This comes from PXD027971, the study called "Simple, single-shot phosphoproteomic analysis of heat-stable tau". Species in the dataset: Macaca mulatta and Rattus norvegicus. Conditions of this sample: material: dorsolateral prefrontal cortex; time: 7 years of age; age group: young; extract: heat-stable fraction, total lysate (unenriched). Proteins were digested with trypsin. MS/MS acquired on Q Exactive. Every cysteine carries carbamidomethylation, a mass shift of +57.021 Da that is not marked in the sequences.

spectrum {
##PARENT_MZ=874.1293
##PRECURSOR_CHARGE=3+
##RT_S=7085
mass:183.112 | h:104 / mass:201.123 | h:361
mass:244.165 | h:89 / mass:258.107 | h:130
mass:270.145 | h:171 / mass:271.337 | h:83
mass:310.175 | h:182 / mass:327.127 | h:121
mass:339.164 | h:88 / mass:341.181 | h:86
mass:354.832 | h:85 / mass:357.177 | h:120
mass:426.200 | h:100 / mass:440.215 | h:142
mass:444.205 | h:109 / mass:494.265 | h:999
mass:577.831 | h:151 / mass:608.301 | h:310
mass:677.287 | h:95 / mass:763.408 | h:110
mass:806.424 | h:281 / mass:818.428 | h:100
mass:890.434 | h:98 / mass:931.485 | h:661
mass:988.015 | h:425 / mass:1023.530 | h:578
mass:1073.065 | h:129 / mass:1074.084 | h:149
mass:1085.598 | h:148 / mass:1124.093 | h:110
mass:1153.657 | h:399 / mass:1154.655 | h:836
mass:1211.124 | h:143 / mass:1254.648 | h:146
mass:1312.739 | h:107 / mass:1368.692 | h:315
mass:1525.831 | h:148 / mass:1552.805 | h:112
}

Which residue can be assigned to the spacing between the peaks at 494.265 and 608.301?
Observed 114.036, residue mass 114.043, matched to asparagine (N).

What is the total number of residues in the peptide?
It has 25 residues.

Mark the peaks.
310.175,y_2
494.265,y_4
608.301,y_5
818.428,y_7
1085.598,y_10
1312.739,y_12
806.424,y_15^2
988.015,y_18^2
1023.530,y_19^2
1073.065,y_20^2
201.123,b_2
183.112,b_2-H2O
270.145,b_3-H2O
357.177,b_4-H2O

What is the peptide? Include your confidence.
LSSSTVAISYSPDRAPLGPLNPSYK (99%)

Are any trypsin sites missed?
Cleavage was missed after R14, for a total of 1.

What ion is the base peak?
For m/z 494.265, the assignment is y_4: the last 4 residues (PSYK), charge 1+.

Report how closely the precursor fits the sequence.
With a calculated m/z of 874.1254, the error comes to +4.4 ppm.

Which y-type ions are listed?
y2, y4, y5, y7, y10, y12, y15, y18, y19 and y20.